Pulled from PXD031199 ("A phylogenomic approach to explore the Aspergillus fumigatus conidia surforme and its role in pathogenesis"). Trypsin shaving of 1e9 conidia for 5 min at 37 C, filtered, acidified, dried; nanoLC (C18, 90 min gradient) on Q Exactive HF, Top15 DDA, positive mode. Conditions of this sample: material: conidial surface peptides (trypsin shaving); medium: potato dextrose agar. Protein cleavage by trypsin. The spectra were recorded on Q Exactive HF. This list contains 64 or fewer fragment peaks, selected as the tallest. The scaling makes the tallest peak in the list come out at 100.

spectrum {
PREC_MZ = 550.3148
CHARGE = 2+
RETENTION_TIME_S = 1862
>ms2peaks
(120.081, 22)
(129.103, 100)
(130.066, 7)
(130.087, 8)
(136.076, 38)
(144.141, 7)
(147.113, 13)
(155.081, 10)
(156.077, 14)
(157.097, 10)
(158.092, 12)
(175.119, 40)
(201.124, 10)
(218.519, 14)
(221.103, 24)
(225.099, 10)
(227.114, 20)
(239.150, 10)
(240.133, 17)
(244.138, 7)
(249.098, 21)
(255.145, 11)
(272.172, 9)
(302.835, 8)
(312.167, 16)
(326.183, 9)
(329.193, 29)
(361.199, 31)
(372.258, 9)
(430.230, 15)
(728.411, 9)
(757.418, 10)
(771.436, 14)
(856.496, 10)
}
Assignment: SRVVTVEGPR
Confidence: secure
Calculated monoisotopic mass: 1098.6146 Da; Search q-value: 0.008; Precursor neutral mass: 1098.615 Da; Stretches of unproven order: S1-R2, V4-E7
Interpreted peaks: [(158.092, "y1-NH3"), (175.119, "y1"), (227.114, "b2-NH3"), (244.138, "b2"), (255.145, "y2-NH3"), (272.172, "y2"), (312.167, "y3-NH3"), (326.183, "b3-NH3"), (329.193, "y3"), (757.418, "y7"), (771.436, "b7"), (856.496, "y8")]